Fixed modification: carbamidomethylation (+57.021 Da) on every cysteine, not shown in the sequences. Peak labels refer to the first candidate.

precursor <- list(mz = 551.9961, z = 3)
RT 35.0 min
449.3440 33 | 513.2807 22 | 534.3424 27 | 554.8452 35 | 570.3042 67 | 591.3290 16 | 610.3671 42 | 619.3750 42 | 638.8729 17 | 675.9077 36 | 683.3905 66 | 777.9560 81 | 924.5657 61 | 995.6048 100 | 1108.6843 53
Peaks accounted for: y4 = 513.2807 | y5 = 570.3042 | y6 = 683.3905 | y8 = 924.5657 | y9 = 995.6048 | y10 = 1108.6843 | y10 2+ = 554.8452 | y11 2+ = 619.3750 | y12 2+ = 675.9077 | y14 2+ = 777.9560 | y11-H2O 2+ = 610.3671
Putative IDs:
- VGFLEIAKLIGPHFL: confident, 99%
Mods: none; Elemental formula: C82H128N18O18; Monoisotopic mass: 1652.9654 Da; Error: +0.6 ppm; Cleavages seen: 9 of 14; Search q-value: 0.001; Observed mass: 1652.966 Da

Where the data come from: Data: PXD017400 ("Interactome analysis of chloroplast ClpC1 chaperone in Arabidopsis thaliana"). The sample was taken from Arabidopsis thaliana. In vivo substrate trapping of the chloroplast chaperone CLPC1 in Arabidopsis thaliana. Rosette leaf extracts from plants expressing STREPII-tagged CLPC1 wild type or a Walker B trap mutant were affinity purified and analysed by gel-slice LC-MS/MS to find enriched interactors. Recorded for this sample: material: rosette leaf, StrepTactin affinity eluate. Protein cleavage by trypsin. Measurements were performed with Q Exactive as the instrument.